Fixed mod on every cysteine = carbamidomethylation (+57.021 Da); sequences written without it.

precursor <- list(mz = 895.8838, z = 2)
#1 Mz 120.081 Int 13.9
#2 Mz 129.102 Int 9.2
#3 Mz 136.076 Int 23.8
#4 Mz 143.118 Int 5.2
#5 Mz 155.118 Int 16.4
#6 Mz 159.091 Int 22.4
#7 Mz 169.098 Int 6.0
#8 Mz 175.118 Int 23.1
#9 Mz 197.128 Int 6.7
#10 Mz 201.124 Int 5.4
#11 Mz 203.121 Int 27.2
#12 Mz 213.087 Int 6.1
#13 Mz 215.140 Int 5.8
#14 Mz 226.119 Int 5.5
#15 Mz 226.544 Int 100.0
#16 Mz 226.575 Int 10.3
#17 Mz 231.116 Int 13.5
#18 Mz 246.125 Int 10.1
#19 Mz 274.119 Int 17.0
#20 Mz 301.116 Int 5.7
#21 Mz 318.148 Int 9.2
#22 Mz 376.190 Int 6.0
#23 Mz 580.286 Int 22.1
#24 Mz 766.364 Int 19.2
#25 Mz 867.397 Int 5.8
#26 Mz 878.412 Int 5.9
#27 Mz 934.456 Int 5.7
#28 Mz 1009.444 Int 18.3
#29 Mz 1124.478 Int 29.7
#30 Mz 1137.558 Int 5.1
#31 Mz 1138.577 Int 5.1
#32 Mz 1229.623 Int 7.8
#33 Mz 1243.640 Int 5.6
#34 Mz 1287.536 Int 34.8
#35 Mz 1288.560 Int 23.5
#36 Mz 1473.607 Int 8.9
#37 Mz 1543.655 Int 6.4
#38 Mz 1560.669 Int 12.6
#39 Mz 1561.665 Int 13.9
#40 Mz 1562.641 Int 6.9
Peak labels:
| m/z | ion |
|---|---|
| 175.12 | y1 +R |
| 376.19 | y3 +SN |
| 580.29 | y5 +GF |
| 766.36 | y6 +W |
| 1009.44 | y8 +NE |
| 1124.48 | y9 +D |
| 1287.54 | y10 +Y |
| 1473.61 | y11 +W |
| 318.15 | b3 +VM[Oxidation]A |
| 120.08 | imm(F) |
| 136.08 | imm(Y) |
| 159.09 | imm(W) |
Peptide call: VM[Oxidation]AWYDNEWGFSNR (very likely, 95%)
Formula: C81H107N21O24S
Matched intensity: 39%
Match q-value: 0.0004

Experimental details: Sample conditions: material: tomb wall material. Proteins were proteolysed with trypsin. Spectrometer: Orbitrap Exploris 480.